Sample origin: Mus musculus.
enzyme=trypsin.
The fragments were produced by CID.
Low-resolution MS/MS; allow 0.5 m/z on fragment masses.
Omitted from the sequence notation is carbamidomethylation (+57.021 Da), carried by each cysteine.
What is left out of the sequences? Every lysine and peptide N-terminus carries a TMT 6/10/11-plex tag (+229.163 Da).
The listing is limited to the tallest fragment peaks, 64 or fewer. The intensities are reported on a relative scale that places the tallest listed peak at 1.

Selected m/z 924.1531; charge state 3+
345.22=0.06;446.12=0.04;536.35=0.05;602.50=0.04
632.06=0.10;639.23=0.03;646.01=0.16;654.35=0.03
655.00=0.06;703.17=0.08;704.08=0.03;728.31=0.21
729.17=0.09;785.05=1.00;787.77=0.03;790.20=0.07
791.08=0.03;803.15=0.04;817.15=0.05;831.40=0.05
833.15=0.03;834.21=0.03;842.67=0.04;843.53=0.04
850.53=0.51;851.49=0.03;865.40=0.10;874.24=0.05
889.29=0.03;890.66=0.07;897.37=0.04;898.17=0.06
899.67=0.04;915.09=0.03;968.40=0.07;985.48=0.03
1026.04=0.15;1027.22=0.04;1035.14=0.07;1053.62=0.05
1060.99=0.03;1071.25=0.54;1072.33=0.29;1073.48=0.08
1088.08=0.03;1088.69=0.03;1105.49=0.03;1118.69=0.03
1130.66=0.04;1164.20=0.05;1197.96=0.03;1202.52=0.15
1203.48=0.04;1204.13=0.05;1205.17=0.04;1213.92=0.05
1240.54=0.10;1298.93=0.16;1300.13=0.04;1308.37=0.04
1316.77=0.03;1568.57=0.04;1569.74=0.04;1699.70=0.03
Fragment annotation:
- y3 +AVR, 345.22
- y4 +T, 446.12
- y6 +DA, 632.06
- y7 +A, 703.17
- y11, 1071.25
- y11^2, 536.35
- y12 +M, 1202.52
- b5, 790.20
- b6 +V, 889.29
- b10, 1308.37
- b11^2 +F, 728.31
- b12 +I, 1568.57
- b12^2, 785.05
- b13 +M, 1699.70
- b13^2, 850.53
- b23^2, 1298.93
- b18-H2O^2, 1060.99
- b17-NH3^2 or b17-H2O^2, 1026.04
- b22-H2O^2 or b22-NH3^2, 1240.54
- y7 iso1, 704.08
- b5 iso1, 791.08
- y11 iso1, 1072.33
- y12 iso1, 1203.48
- b12 iso1, 1569.74
Top hit: FQDAVVANSFFIMPATVADATAVR - 0.90
Chemical formula: C123[13C]4H197N30[15N]O36S
Calculated mass: 2769.4363 Da
Error: +0.4 ppm
Cleavages seen: 11 of 23
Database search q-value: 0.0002
Measured neutral mass: 2769.437 Da